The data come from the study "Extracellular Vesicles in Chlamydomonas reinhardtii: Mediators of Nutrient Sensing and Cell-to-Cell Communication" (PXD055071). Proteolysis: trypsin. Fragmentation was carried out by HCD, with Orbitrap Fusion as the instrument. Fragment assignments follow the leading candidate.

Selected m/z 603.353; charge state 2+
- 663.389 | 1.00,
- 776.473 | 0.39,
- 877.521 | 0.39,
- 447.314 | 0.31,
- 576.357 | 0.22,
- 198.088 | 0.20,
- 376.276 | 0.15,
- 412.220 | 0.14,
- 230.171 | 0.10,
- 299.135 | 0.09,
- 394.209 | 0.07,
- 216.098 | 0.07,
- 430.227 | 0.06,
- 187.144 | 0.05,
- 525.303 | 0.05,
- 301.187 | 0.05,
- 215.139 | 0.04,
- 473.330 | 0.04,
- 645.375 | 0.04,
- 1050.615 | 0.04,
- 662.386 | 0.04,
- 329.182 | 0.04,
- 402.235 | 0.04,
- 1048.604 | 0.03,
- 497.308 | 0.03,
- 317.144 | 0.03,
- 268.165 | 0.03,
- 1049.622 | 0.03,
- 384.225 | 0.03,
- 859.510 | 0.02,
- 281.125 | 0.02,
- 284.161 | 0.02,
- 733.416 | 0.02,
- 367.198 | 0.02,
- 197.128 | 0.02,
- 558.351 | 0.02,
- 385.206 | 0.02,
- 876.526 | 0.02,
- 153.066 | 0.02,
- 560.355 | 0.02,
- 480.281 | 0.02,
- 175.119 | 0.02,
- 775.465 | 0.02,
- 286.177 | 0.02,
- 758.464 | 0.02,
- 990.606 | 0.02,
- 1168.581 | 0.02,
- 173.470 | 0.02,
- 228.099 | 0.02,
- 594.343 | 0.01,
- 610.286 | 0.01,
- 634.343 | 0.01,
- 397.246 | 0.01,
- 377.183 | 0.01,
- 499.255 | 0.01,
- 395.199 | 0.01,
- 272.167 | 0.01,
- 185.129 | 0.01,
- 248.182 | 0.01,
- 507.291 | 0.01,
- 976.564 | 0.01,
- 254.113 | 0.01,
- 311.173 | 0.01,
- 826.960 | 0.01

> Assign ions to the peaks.
663.39: y4
776.47: y5
877.52: y6
447.31: y2
576.36: y3
198.09: b3-H2O
376.28: y1
412.22: b5-H2O
230.17: intact tag
216.10: b3
430.23: b5
187.14: int(LT-CO)
525.30: b6-H2O
301.19: a4
215.14: int(LT)
645.38: y4-H2O
329.18: b4
402.24: a5
268.17: int(ALT-H2O)
859.51: y6-H2O
197.13: int(LT-H2O)
558.35: y3-H2O
286.18: int(ALT)
758.46: y5-H2O
990.61: y7
594.34: precursor-H2O²⁺
185.13: int(AL)
311.17: b4-H2O

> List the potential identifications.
{"GSALTISEAK[TMT6plex]": "high, 99%"}

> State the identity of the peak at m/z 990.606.
The signal at m/z 990.606 is annotated y7: the last 7 residues (LTISEAK), charge 1+.